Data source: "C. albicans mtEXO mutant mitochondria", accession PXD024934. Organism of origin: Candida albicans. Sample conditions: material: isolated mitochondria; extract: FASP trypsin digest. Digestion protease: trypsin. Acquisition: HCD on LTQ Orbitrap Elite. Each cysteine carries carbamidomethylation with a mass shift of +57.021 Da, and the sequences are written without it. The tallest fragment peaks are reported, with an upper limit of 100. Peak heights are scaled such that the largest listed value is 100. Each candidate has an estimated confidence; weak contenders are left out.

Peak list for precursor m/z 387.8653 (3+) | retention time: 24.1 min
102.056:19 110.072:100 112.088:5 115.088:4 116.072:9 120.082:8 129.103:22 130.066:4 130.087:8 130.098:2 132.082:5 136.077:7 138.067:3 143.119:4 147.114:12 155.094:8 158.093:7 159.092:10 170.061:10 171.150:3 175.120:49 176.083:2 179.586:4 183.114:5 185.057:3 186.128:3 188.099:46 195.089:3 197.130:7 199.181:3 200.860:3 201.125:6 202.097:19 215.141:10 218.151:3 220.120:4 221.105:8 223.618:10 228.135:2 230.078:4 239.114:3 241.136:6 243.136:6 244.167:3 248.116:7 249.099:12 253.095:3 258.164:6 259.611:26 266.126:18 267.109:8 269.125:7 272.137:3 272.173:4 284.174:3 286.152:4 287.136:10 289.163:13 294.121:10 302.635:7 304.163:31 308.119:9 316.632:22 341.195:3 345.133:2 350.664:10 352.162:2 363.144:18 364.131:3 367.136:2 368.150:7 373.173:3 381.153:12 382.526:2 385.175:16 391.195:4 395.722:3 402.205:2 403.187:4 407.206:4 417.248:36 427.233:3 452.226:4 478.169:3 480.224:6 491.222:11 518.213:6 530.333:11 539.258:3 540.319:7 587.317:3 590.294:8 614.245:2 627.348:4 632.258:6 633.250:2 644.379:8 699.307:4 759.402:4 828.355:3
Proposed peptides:
1. HQHDNLIER	99%
Formula: C48H76N18O16 | Monoisotopic mass: 1160.5687 Da | Matched intensity: 54% | Backbone bonds with an ion: 7 of 8 | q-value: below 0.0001
Assigned peaks: 102.06: immonium E; 110.07: immonium H; 112.09: immonium R-NH3; 158.09: y(1)-NH3; 175.12: y(1); 202.10: b(3) 2+; 215.14: internal IE-CO; 228.14: internal NL; 230.08: internal DN; 243.14: internal IE; 248.12: b(2)-H2O; 249.10: b(2)-NH3; 253.10: internal HD; 259.61: b(4) 2+; 266.13: b(2); 286.15: y(2)-H2O; 287.14: y(2)-NH3; 304.16: y(2); 308.12: b(5)-NH3 2+; 316.63: b(5) 2+; 367.14: internal HDN; 373.17: b(6) 2+; 381.15: internal QHD; 385.18: b(3)-H2O; 403.19: b(3); 417.25: y(3); 480.22: internal HDNL; 518.21: b(4); 530.33: y(4); 614.25: b(5)-H2O; 627.35: y(5)-NH3; 632.26: b(5); 644.38: y(5); 759.40: y(6)